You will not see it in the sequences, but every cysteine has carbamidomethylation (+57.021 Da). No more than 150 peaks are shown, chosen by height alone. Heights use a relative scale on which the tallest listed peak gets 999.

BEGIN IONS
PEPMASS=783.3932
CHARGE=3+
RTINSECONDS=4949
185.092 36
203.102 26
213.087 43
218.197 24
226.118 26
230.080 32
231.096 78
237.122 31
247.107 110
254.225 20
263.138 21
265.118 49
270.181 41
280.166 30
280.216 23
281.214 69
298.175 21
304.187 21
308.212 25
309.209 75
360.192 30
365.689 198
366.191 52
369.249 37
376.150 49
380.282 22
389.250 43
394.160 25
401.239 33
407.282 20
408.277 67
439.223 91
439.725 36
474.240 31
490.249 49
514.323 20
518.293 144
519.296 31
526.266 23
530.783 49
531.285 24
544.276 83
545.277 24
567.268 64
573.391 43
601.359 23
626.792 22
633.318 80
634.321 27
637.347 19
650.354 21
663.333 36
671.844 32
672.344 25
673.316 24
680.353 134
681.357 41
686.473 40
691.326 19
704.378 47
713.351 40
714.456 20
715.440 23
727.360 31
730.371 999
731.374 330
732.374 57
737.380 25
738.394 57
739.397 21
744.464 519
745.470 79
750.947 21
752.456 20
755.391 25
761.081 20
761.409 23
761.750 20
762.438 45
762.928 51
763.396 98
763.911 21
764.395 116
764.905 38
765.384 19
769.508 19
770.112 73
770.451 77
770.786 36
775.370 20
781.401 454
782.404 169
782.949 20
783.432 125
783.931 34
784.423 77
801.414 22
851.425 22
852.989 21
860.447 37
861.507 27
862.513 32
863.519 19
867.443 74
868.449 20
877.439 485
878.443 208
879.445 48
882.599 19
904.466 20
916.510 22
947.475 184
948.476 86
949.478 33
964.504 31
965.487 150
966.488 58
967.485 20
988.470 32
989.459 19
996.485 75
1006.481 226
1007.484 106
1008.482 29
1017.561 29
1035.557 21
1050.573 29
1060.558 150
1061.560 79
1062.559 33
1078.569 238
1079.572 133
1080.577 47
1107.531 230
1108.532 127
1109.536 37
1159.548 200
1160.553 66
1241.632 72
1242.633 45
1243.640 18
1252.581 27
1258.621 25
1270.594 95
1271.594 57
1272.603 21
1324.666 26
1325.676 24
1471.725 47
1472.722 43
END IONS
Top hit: [Carbamyl]-LLCHLTPSIYTEFPDETLR
Certainty: 99%
Modifications: carbamylation on the N-terminus
Intensity explained: 68%
Backbone bonds with an ion: 13 of 18
From protein: Integrator complex subunit 3 (INTS3, Q68E01)
Position in protein: 738-756
Observed mass: 2347.158 Da
Residues the ladder does not order: L1-L2, C3-H4, P7-S8, T17-R19
Assigned peaks: [(185.092, "internal PS"), (203.102, "internal TE-28"), (213.087, "internal PD"), (231.096, "internal TE"), (237.122, "internal YT-28"), (247.107, "internal YT-18"), (265.118, "internal YT"), (270.181, "b2"), (280.166, "internal PSI-18"), (298.175, "internal PSI"), (365.689, "y6^2"), (366.191, "y6^2 iso1"), (376.150, "internal YTE-18"), (389.250, "y3"), (394.160, "internal YTE"), (439.223, "y7^2"), (439.725, "y7^2 iso1"), (474.240, "b8-18^2"), (518.293, "y4"), (519.296, "y4 iso1"), (530.783, "b9-18^2"), (531.285, "b9-18^2 iso1"), (567.268, "b4"), (626.792, "y10-18^2"), (633.318, "y5"), (634.321, "y5 iso1"), (671.844, "b11^2"), (672.344, "b11^2 iso1"), (680.353, "b5"), (681.357, "b5 iso1"), (691.326, "internal PSIYTE"), (713.351, "y6-17"), (727.360, "b12-18^2"), (730.371, "y6"), (731.374, "y6 iso1"), (732.374, "y6 iso2"), (763.396, "b6-18"), (781.401, "b6"), (782.404, "b6 iso1"), (860.447, "b7-18"), (877.439, "y7"), (878.443, "y7 iso1"), (879.445, "y7 iso2"), (947.475, "b8-18"), (948.476, "b8-18 iso1"), (949.478, "b8-18 iso2"), (965.487, "b8"), (966.488, "b8 iso1"), (967.485, "b8 iso2"), (988.470, "y8-18"), (989.459, "y8-17"), (1006.481, "y8"), (1007.484, "y8 iso1"), (1008.482, "y8 iso2"), (1050.573, "a9"), (1060.558, "b9-18"), (1061.560, "b9-18 iso1"), (1062.559, "b9-18 iso2"), (1078.569, "b9"), (1079.572, "b9 iso1"), (1080.577, "b9 iso2"), (1107.531, "y9"), (1108.532, "y9 iso1"), (1109.536, "y9 iso2"), (1241.632, "b10"), (1242.633, "b10 iso1"), (1243.640, "b10 iso2"), (1252.581, "y10-18"), (1270.594, "y10"), (1271.594, "y10 iso1"), (1272.603, "y10 iso2"), (1324.666, "b11-18"), (1325.676, "b11-18 iso1"), (1471.725, "b12"), (1472.722, "b12 iso1")]

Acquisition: The sample was sourced from Homo sapiens. Conditions of this sample: strain: BT-474; material: cultured breast cancer cells; extract: full proteome, hydrophilic strong anion exchange fractionation; fraction: 21. Enzyme: trypsin. Fragmentation used: HCD.